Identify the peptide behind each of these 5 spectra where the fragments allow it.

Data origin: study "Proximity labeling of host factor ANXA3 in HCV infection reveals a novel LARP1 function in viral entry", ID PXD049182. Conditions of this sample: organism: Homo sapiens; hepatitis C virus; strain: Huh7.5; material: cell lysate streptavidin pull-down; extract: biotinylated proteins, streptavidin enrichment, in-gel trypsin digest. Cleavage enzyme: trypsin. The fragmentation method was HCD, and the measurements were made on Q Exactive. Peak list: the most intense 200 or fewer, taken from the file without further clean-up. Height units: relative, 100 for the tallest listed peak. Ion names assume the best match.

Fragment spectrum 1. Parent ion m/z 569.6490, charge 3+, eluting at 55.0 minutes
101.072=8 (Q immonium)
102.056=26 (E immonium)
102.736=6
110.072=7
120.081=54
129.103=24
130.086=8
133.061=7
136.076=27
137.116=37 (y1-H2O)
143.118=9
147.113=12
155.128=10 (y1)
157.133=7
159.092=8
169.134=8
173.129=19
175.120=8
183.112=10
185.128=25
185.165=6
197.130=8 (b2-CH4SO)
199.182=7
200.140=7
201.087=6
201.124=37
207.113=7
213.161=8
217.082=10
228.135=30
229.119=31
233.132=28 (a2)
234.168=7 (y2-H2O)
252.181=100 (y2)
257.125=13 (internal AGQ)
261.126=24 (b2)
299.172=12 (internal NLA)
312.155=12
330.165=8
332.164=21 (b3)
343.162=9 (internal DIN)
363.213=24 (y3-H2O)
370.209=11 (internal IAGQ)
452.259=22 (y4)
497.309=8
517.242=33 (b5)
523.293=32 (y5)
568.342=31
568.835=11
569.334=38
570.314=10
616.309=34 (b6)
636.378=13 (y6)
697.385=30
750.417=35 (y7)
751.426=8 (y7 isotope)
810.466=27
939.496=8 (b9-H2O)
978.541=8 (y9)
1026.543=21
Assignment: M[+15.9949]IAGQVLDINLAAEPK[+8.0142]
Confidence: secure
Lower-ranked matches: none
PTMs: oxidation on M1 and a heavy SILAC label on K16 | Backbone bonds with an ion: 11 of 15 | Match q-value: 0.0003 | Observed mass: 1705.925 Da

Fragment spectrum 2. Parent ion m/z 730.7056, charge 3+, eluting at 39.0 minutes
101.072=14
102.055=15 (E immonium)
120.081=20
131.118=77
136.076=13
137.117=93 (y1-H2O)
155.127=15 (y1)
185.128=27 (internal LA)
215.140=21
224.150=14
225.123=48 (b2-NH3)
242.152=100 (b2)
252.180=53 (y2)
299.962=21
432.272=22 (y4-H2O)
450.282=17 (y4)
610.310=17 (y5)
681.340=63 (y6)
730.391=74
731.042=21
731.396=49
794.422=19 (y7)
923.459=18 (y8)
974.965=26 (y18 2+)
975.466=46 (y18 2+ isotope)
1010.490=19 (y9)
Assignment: LQELSSK[+8.0142]ADEASELAC[+57.0215]PTPK[+8.0142]
Confidence: probable
Lower-ranked matches: none
PTMs: a heavy SILAC label on K7, carbamidomethylation on C16 and a heavy SILAC label on K20 | Backbone bonds with an ion: 9 of 19 | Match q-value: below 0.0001 | Observed mass: 2189.095 Da

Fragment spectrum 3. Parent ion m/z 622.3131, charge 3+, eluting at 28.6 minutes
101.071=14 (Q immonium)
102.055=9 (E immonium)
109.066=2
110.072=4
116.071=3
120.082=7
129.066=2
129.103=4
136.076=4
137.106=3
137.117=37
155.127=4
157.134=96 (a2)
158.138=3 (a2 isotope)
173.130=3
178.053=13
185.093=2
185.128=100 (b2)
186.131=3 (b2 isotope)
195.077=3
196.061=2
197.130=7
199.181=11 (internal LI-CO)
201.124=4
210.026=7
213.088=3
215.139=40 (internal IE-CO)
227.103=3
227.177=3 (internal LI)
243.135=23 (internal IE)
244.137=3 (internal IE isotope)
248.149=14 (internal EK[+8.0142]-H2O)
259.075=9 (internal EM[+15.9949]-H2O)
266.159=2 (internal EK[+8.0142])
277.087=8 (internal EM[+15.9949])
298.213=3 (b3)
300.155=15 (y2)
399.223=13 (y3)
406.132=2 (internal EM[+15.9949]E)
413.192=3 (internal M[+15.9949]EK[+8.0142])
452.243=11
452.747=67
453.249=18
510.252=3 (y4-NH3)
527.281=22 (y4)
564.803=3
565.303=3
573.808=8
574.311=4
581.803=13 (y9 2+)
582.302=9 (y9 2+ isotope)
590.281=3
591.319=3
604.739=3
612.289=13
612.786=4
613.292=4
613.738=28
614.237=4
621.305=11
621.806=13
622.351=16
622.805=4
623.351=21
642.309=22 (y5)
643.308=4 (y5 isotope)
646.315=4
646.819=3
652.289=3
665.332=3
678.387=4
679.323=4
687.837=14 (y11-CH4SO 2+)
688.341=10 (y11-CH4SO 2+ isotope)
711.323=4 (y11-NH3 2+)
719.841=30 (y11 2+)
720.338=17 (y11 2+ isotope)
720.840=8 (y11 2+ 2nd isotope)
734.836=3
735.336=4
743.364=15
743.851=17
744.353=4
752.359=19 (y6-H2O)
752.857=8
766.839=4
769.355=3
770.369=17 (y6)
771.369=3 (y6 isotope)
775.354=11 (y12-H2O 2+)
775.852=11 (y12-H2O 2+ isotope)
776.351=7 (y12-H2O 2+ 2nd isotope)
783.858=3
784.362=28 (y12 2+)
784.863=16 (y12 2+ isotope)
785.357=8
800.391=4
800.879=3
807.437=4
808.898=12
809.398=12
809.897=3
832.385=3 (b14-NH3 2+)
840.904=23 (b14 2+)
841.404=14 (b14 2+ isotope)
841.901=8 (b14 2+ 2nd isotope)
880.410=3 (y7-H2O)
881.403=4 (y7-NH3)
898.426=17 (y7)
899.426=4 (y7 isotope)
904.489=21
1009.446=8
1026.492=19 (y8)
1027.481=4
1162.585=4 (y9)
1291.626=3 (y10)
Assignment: ALIEM[+15.9949]EK[+8.0142]QQQDQVDR[+10.0083]
Confidence: secure
Lower-ranked matches: none
PTMs: oxidation on M5, a heavy SILAC label on K7 and a heavy SILAC label on R15 | Backbone bonds with an ion: 13 of 14 | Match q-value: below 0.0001 | Observed mass: 1863.917 Da

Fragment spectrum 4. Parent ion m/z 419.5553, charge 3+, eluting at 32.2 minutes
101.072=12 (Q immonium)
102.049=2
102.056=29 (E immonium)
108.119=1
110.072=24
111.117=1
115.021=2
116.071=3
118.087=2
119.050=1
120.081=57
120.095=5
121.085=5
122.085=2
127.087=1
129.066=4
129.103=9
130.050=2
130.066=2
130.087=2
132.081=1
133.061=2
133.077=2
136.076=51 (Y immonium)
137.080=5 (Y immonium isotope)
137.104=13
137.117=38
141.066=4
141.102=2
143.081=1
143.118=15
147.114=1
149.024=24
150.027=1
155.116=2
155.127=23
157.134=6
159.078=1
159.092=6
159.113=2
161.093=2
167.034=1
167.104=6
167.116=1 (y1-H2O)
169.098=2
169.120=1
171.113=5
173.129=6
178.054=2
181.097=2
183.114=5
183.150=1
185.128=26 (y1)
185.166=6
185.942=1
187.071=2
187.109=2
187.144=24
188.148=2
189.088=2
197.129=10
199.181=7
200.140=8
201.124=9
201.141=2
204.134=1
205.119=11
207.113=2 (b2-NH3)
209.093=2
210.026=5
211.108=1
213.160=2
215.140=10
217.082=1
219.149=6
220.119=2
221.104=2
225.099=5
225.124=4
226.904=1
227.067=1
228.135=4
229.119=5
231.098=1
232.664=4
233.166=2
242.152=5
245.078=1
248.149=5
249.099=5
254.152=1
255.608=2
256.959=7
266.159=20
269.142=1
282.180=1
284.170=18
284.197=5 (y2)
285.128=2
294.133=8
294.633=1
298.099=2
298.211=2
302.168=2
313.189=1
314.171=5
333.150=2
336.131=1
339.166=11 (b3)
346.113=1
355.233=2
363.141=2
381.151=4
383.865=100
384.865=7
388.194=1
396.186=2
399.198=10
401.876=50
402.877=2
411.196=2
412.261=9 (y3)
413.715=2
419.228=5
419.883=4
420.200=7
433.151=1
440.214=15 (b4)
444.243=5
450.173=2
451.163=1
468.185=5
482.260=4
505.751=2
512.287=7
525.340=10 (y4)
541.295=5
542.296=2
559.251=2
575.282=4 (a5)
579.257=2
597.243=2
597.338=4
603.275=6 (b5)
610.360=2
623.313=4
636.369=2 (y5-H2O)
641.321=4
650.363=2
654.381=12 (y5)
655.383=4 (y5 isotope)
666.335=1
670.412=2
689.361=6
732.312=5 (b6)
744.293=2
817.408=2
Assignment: R[+10.0083]GDTYELQVR[+10.0083]
Confidence: favoured
Lower-ranked matches: none
Observed mass: 1255.644 Da

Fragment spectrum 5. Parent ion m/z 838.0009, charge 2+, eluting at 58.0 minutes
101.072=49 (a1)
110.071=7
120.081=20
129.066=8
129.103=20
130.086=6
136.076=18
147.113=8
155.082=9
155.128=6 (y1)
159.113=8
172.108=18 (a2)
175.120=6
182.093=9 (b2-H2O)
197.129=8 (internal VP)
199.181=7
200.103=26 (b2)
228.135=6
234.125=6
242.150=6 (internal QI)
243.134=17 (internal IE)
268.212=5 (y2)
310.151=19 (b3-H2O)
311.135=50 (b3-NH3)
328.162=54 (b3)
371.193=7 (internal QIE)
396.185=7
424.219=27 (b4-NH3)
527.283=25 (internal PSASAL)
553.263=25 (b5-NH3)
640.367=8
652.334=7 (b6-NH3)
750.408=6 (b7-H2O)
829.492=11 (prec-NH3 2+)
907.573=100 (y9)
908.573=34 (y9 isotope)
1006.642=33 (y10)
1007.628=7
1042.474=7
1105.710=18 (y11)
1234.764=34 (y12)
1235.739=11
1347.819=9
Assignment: QAQIEVVPSASALIIK[+8.0142]
Confidence: secure
Lower-ranked matches: none
PTMs: a heavy SILAC label on K16 | Backbone bonds with an ion: 8 of 15 | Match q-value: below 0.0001 | Observed mass: 1673.987 Da